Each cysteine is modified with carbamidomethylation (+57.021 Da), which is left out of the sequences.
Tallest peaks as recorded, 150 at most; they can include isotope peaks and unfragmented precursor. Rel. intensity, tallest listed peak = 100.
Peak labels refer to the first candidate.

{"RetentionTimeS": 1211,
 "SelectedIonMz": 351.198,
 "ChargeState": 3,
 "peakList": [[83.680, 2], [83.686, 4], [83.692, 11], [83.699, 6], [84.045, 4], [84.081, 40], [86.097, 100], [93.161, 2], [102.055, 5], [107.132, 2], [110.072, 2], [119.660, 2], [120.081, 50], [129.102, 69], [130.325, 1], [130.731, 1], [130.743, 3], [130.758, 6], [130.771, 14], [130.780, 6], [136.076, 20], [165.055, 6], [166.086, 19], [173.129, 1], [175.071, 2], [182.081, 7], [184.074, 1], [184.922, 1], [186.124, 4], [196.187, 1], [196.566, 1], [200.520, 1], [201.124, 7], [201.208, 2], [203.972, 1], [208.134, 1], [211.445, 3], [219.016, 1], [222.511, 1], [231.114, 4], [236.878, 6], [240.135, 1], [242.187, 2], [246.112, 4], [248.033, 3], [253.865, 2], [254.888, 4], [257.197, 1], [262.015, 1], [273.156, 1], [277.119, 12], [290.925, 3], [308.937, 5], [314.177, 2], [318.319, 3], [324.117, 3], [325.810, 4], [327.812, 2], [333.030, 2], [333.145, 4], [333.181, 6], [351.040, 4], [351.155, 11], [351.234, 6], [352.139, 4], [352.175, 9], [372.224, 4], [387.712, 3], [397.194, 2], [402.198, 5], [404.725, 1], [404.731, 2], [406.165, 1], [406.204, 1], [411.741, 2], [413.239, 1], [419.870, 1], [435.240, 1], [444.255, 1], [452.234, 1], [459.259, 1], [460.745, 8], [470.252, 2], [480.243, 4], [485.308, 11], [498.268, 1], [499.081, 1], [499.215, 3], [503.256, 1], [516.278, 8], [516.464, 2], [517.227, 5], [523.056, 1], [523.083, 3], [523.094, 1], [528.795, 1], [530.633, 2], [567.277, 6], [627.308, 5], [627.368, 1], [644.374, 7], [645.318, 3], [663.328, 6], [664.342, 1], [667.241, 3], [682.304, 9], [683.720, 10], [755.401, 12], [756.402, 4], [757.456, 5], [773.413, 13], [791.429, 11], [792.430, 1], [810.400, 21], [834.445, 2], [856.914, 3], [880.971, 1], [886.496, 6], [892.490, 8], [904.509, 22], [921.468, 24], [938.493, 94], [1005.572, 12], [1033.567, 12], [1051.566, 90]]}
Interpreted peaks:
- 166.086: y1
- 480.243: y4
- 567.277: y5
- 682.304: y6
- 810.400: y7
- 938.493: y8
- 242.187: b2
- 485.308: b4
- 757.456: b7
- 886.496: b8
- 277.119: y2-18
- 333.145: y6-17^2+
- 397.194: y7-17^2+
- 921.468: y8-17
- 460.745: y8-18^2+
- 435.240: b8-17^2+
- 186.124: int(GK)
- 257.197: int(KK)
- 273.156: int(SGK)
- 372.224: int(KKD)
- 402.198: int(SGKE)
- 459.259: int(KKDS)
- 84.045: Imm-E-18
- 84.081: Imm-K-17
- 86.097: Imm-L/I
- 102.055: Imm-E
- 120.081: Imm-F
Sequence: IKKDSGKEF
ID confidence: near certain, 99%
Mods: none; Elemental formula: C47H78N12O15; Share of listed intensity explained: 45%; Bonds covered: 7 of 8; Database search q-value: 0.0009; Source protein: Serine/threonine-protein kinase 17A (STK17A, Q9UEE5); Position in protein: 79-87; Order not shown by the fragments: G6-K7

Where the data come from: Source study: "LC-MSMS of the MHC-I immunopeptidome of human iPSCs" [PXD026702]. The sample was sourced from Homo sapiens. No enzymatic digestion preceded the measurement of these peptides. The experiment used Q Exactive HF as its mass spectrometer.